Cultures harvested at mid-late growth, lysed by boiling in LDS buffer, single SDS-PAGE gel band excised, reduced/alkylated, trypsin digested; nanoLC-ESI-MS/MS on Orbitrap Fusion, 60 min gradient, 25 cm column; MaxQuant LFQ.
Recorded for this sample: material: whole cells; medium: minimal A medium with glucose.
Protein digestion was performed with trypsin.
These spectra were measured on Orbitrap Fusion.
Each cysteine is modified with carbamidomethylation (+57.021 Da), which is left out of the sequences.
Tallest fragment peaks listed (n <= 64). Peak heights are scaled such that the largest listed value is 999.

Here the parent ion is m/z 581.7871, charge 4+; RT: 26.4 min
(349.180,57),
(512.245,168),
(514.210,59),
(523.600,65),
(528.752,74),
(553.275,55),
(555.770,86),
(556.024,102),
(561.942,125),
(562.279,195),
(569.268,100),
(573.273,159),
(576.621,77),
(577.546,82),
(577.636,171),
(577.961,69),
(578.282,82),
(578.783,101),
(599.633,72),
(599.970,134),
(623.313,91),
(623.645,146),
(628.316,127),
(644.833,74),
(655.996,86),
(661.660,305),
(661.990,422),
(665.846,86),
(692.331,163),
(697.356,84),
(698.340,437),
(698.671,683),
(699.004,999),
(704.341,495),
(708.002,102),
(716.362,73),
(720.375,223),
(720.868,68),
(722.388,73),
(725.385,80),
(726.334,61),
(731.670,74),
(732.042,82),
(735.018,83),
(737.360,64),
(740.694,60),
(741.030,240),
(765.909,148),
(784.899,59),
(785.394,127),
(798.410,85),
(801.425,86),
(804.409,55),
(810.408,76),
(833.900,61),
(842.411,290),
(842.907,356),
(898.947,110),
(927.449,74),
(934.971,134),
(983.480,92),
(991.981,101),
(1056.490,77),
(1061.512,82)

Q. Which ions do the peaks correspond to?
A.
349.180  y(3)
512.245  y(4)
697.356  y(6)
798.410  y(7)
927.449  y(8)
1056.490  y(9)
528.752  y(9)^2+
578.282  y(10)^2+
720.375  y(13)^2+
784.899  y(14)^2+
523.600  y(14)^3+
842.411  y(15)^2+
561.942  y(15)^3+
898.947  y(16)^2+
599.633  y(16)^3+
623.313  y(17)^3+
991.981  y(18)^2+
661.660  y(18)^3+
704.341  y(19)^3+
737.360  y(20)^3+
553.275  y(20)^4+
842.907  b(16)^2+
983.480  y(18)-17^2+
833.900  b(16)-18^2+
562.279  y(15)^3+ 13C
578.783  y(10)^2+ 13C
599.970  y(16)^3+ 13C
623.645  y(17)^3+ 13C
661.990  y(18)^3+ 13C

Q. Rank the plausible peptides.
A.
  NVQDAIDEGKVVEETGKYSSR - 99%